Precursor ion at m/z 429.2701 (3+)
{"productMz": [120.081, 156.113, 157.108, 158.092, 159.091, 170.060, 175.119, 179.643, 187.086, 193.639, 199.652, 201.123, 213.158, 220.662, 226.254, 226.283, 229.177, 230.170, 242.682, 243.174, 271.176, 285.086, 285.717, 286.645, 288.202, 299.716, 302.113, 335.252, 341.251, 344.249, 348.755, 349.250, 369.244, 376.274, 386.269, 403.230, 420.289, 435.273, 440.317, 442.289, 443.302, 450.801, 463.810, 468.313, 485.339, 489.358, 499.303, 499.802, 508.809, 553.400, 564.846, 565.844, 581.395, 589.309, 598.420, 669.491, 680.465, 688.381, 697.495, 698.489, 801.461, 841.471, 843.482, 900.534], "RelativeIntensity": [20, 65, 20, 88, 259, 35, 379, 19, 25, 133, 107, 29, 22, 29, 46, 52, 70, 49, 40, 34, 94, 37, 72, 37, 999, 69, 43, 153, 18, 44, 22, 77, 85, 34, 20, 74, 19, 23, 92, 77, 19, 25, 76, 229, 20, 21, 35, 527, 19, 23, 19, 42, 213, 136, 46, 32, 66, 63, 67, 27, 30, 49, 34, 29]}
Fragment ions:
288.20	y2
499.80	b6++
175.12	y1
159.09	Imm-W
468.31	b2-NH3
581.40	b3-NH3
589.31	y4
193.64	b1++
271.18	y2-NH3
158.09	y1-NH3
442.29	b5++
349.25	b4++
403.23	y3
299.72	b3++
697.50	b4
680.47	b4-NH3
688.38	y5
230.17	intact tag
598.42	b3
302.11	WD internal
286.65	y4-NH3++
243.17	b2++
801.46	y6
900.53	y7
213.16	VL internal
485.34	b2
386.27	b1
157.11	y1-H2O
Rank 1: (tmt)-RVLVWDLR
Confidence in the match: high, 99%
Monoisotopic mass: 1284.7869 Da; Precursor error: +1.2 ppm; Matched intensity: 72%; Bond coverage: 7 of 7; Measured neutral mass: 1284.788 Da; Residues the ladder does not order: none

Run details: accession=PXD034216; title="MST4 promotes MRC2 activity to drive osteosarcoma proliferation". Source species: Homo sapiens. Experimental condition: strain: SaOS-2; material: osteosarcoma cells; tmt mix: MST4 overexpression and empty vector control, three replicates each. Enzymatic digestion was performed using trypsin. The peptide ions were fragmented by HCD; the mass spectrometer was Orbitrap Fusion.